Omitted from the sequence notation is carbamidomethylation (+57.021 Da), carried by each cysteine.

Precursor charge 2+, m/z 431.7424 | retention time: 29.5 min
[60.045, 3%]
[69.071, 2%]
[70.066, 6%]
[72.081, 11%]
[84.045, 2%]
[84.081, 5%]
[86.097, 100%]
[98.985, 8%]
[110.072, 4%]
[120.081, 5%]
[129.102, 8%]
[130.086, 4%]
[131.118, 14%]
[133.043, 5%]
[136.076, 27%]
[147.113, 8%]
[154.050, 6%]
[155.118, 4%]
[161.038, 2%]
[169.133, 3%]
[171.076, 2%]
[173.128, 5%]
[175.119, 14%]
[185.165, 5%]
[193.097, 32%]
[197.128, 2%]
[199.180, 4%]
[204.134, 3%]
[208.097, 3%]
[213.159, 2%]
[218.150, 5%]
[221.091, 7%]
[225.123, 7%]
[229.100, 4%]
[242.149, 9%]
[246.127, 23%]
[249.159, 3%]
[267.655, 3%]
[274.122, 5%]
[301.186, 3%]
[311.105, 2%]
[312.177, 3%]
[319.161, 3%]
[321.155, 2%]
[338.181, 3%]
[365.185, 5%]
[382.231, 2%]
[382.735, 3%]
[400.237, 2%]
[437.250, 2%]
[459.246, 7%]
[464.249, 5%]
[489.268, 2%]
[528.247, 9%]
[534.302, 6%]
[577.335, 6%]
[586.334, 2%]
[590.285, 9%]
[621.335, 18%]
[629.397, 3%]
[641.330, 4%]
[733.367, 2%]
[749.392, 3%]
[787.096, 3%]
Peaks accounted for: 60.045 imm S, 70.066 imm P, 72.081 imm V, 84.045 imm Q-NH3, 86.097 imm L/I, 136.076 imm Y, 169.133 PV-CO internal, 175.119 y1, 197.128 PV internal, 225.123 b2-NH3, 242.149 b2, 267.655 y4++, 301.186 a3, 321.155 y2-NH3, 338.181 y2, 437.250 y3, 534.302 y4, 621.335 y5, 749.392 y6
Sequence: LQSPVYR
Probability: 99%
Alternative assignments: none in contention
Mods: none
Formula: C39H63N11O11
Calculated monoisotopic mass: 861.4709 Da
Precursor mass error: -0.7 ppm
Explained intensity: 47%
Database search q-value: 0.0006
From protein: Amine oxidase (mao, A0A8C4HZF0)
Protein positions: 242-248
Measured neutral mass: 861.470 Da
Residues whose order the peaks leave open: none

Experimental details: This one is from Dicentrarchus labrax. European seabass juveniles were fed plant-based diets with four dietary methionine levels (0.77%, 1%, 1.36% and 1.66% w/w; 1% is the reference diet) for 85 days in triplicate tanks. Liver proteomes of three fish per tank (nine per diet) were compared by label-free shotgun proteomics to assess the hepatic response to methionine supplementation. The sample: material: liver; time: 85 days of feeding. Cleaved with trypsin. The measurements were made on Q Exactive.